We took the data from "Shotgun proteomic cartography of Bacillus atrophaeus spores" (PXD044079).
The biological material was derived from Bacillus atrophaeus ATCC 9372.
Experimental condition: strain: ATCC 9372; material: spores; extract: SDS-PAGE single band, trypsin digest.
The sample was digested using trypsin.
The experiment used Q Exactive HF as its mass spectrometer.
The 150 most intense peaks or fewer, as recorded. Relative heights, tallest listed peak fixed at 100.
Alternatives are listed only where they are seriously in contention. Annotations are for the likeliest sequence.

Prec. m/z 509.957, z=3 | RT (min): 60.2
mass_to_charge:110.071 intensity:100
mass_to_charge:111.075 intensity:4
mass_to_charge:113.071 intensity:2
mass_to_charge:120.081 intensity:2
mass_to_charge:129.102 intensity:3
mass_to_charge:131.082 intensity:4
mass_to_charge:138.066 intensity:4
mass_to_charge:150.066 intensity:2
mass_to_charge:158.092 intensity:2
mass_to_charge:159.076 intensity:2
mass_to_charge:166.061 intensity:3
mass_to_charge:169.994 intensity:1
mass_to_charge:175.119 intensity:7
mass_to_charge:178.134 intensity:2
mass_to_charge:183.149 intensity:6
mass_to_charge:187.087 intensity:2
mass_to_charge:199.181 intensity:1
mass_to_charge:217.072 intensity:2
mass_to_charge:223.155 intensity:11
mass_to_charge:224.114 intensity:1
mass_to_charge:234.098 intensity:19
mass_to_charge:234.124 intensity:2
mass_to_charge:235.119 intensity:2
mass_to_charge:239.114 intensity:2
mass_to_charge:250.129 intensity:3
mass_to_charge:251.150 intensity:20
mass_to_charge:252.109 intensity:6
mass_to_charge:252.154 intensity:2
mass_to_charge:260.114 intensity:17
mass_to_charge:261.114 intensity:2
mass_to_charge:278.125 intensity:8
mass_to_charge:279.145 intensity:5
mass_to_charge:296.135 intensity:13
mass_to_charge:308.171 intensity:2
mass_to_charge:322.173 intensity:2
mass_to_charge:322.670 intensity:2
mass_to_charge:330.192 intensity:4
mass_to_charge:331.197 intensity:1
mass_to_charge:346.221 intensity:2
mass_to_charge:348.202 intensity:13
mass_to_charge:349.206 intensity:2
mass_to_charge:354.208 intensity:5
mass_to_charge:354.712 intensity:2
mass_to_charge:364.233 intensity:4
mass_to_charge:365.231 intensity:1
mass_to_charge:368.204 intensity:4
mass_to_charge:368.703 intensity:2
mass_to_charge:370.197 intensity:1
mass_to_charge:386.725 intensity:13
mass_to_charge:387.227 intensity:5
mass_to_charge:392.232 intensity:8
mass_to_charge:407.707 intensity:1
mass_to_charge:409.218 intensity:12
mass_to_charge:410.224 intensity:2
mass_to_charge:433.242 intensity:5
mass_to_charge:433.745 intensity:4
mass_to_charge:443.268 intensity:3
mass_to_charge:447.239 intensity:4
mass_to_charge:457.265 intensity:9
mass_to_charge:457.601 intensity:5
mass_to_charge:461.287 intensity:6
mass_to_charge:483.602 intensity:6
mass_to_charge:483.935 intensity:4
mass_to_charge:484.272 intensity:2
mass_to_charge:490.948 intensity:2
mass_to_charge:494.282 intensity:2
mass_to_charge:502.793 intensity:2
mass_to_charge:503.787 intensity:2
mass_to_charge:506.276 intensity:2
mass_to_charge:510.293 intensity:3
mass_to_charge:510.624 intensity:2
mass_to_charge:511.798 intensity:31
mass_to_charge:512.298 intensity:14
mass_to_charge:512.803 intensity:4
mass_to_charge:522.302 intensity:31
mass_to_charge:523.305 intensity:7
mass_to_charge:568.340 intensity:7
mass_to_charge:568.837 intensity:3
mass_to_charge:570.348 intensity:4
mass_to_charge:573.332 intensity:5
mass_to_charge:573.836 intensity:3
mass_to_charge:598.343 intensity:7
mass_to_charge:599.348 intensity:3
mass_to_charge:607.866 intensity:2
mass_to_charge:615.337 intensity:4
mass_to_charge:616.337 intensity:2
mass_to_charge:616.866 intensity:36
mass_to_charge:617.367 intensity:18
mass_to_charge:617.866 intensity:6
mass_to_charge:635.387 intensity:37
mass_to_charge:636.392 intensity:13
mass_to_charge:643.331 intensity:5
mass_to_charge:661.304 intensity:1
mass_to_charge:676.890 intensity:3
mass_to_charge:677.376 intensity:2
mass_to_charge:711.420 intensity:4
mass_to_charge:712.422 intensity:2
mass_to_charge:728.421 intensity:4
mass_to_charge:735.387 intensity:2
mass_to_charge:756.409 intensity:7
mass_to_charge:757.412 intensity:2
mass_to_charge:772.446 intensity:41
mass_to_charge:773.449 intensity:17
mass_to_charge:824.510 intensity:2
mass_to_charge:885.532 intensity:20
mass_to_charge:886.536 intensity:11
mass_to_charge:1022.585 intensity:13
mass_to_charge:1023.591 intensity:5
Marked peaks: y1+ (175.119), y3+ (409.218), y4+ (522.302), y5+ (635.387), y6+ (772.446), y6++ (386.725), y7+ (885.532), y7++ (443.268), y8+ (1022.585), y8++ (511.798), y9++ (568.340), y10++ (616.866), y11+++ (457.265), y12+++ (490.948), b2+ (159.076), b3+ (296.135), b5+ (506.276), b6+ (643.331), b6++ (322.173), b7+ (756.409), b8++ (447.239), b9++ (503.787), b12++ (677.376), y1-NH3+ (158.092), y8-H2O++ (502.793), y10-H2O++ (607.866), y11-NH3++ (676.890), b3-H2O+ (278.125), a2+ (131.082), a6+ (615.337), a7+ (728.421), internal IH-CO (223.155), internal HP (235.119), internal TH (239.114), internal IH (251.150), internal HPI (348.202), internal IHL (364.233), internal PIHL (461.287), internal PIHLH (598.343), H immonium (110.071), F immonium (120.081), H immonium iso1 (111.075), internal IH iso1 (252.154), internal HPI iso1 (349.206), y6++ iso1 (387.227), y3+ iso1 (410.224), y11+++ iso1 (457.601), y8++ iso1 (512.298), y8++ iso2 (512.803), y4+ iso1 (523.305), y9++ iso1 (568.837), internal PIHLH iso1 (599.348), a6+ iso1 (616.337), y10++ iso1 (617.367), y10++ iso2 (617.866), y5+ iso1 (636.392), b7+ iso1 (757.412), y6+ iso1 (773.449), y7+ iso1 (886.536), y8+ iso1 (1023.591)
Candidate: GTHPIHLHLISFR, probability 99%
Modified residues: none
Monoisotopic mass: 1526.8470 Da
Organism: Bacillus atrophaeus
Observed mass: 1526.849 Da
Order not shown by the fragments: S11-F12